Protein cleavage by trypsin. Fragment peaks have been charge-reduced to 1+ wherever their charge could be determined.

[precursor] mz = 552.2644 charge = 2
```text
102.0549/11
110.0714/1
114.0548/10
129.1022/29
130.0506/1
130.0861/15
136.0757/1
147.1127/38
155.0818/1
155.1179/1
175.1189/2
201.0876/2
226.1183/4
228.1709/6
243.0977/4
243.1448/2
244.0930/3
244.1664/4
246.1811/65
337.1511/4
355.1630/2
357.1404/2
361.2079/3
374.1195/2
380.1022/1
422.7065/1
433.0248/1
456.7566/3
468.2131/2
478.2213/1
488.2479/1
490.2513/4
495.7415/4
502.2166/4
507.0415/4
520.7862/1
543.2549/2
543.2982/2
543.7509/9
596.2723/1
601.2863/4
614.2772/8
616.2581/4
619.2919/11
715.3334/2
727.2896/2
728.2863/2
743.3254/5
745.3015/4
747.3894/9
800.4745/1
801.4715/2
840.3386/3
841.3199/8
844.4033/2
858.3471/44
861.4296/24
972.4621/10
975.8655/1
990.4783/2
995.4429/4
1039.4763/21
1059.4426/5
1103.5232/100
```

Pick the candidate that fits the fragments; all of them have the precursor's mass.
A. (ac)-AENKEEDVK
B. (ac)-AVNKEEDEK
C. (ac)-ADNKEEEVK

Result: A, (ac)-AENKEEDVK. b and y ion matches: 15 for A, 4 for B and 6 for C.

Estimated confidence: 0.99
Marked peaks: E immonium = 102.0549, b1 = 114.0548, y1-H2O = 129.1022, y1-NH3 = 130.0861, y1 = 147.1127, y2-H2O = 228.1709, b2 = 243.0977, internal-NK = 243.1448, internal-EN = 244.0930, y2 = 246.1811, b3 = 357.1404, y3 = 361.2079, internal-EED = 374.1195, y7-NH3++ = 422.7065, b4-NH3 = 468.2131, y4 = 490.2513, y8++ = 495.7415, internal-KEED = 502.2166, prec-H2O++ = 543.2549, prec-NH3++ = 543.7509, b5-H2O = 596.2723, y5-H2O = 601.2863, b5 = 614.2772, y5 = 619.2919, b6 = 743.3254, y6 = 747.3894, b7-H2O = 840.3386, b7-NH3 = 841.3199, y7-NH3 = 844.4033, b7 = 858.3471, y7 = 861.4296, y8-H2O = 972.4621, y8 = 990.4783, prec = 1103.5232